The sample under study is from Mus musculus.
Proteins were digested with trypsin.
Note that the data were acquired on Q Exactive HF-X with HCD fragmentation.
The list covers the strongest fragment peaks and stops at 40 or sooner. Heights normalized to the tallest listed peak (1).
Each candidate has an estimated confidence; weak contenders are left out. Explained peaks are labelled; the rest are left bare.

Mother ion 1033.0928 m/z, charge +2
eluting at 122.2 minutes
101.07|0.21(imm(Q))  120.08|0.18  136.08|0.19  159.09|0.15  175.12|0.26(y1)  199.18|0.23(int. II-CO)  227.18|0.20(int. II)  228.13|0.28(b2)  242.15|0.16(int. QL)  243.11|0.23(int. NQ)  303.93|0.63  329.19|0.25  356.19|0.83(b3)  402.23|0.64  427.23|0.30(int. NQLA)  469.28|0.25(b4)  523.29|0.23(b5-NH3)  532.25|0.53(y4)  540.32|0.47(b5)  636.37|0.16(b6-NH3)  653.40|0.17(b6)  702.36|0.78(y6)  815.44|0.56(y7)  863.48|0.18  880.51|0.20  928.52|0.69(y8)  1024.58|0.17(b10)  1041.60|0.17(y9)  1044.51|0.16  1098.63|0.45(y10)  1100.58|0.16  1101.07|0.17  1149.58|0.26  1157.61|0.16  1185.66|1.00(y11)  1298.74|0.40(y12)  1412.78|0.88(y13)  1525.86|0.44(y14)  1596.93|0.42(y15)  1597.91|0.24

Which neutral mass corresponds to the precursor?
Computed: 2064.171 Da. Method: (m/z − 1.00728) × 2.

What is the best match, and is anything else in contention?
LNQLAINLSGIILGINQDR
Match confidence: secure, 99%